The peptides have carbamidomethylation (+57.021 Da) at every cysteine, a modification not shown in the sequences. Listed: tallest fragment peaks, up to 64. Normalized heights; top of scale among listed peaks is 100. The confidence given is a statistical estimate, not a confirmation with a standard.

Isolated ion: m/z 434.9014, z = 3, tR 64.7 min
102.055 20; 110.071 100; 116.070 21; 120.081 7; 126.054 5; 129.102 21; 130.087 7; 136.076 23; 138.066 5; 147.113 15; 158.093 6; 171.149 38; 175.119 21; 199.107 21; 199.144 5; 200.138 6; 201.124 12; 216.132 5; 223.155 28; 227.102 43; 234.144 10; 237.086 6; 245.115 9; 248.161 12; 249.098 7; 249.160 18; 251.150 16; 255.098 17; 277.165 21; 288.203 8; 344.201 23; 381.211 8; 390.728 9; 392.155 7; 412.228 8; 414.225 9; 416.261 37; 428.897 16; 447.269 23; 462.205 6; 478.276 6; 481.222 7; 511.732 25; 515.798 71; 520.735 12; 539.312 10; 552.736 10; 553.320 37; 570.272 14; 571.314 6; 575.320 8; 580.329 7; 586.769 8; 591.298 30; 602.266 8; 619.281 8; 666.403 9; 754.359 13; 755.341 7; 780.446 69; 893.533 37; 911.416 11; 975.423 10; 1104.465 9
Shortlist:
1) (ac)-TEHINIHQLR [firm]
Mods: acetylation on the N-terminus; Elemental formula: C56H91N19O17; Calculated monoisotopic mass: 1301.6840 Da; Mass error: -1.3 ppm; Share of listed intensity explained: 56%; From protein: Hematopoietic lineage cell-specific protein (HCLS1, P14317); Protein positions: 49-58
Annotated peaks: 102.055 Imm-E, 110.071 Imm-H, 116.070 a1, 158.093 y1-NH3, 175.119 y1, 223.155 internal HI-CO, 245.115 a2, 251.150 internal HI, 255.098 b2-H2O, 277.165 y4²⁺, 288.203 y2, 344.201 y8³⁺, 390.728 y6²⁺, 392.155 b3-H2O, 416.261 y3, 428.897 prec-H2O³⁺, 447.269 y7²⁺, 478.276 internal HINI, 515.798 y8²⁺, 553.320 y4, 571.314 y9-H2O²⁺, 619.281 b5-H2O, 666.403 y5, 780.446 y6, 893.533 y7

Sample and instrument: Organism: Homo sapiens. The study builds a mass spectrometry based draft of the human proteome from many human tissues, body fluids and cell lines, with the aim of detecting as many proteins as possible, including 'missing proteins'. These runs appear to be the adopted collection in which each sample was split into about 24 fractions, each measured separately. Proteins were digested with trypsin. Fragmented by HCD.